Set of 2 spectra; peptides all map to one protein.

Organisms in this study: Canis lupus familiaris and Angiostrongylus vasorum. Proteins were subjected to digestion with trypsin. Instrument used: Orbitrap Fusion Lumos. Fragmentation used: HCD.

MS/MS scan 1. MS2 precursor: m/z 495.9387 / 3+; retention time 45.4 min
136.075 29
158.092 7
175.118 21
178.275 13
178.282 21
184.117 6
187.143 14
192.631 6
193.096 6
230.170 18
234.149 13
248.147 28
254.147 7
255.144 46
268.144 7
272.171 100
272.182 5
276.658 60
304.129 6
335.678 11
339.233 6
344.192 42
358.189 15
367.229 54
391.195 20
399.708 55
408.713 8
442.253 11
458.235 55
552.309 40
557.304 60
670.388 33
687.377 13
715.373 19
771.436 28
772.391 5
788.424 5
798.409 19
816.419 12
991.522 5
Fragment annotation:
175.118  y1
272.171  y2
458.235  y4
557.304  y5
670.388  y6
771.436  y7
991.522  y9
367.229  b1
184.117  b1^2+
248.147  b2^2+
552.309  b3
276.658  b3^2+
715.373  b4
358.189  b4^2+
816.419  b5
408.713  b5^2+
158.092  y1-17
255.144  y2-17
268.144  b3-17^2+
798.409  b5-18
399.708  b5-18^2+
339.233  a1
687.377  a4
788.424  a5
136.075  Imm-Y
230.170  cleaved tag
Putative peptide: (+229.16)-HQGYTLVGEPR
Assignment confidence: 99%

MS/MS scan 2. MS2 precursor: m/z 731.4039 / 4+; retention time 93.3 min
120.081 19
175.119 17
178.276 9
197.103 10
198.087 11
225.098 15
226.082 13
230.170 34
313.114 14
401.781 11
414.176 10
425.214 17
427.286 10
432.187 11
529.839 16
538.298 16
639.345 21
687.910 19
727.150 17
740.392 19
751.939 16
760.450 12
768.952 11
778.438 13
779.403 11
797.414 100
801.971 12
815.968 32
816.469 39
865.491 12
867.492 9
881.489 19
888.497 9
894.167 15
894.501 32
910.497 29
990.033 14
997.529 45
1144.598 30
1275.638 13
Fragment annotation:
175.119  y1
425.214  y3
538.298  y4
639.345  y5
740.392  y6
797.414  y7
910.497  y8
997.529  y9
1144.598  y10
1275.638  y11
778.438  y16^3+
894.167  y19^3+
760.450  b9^2+
779.403  y7-18
225.098  b2-18
226.082  b2-17
313.114  b3-17
687.910  b8-17^2+
751.939  b9-17^2+
815.968  b10-17^2+
881.489  b11-17^2+
727.150  precursor-17^4+
120.081  Imm-F
230.170  cleaved tag
816.469  b10-17^2+ isotope
894.501  y19^3+ isotope
Putative peptide: QNSFLSK(+229.16)K(+229.16)QQMFSIGTTLSYR
Assignment confidence: 99%

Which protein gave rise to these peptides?
Complement component 4 binding protein alpha (LOC100855476, A0A8C0YYV5, Canis lupus).

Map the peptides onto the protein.
QNSFLSKKQQMFSIGTTLSYR (320-340), HQGYTLVGEPR (464-474).

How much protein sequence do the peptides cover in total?
They account for 32 of the protein's 606 residues (5%).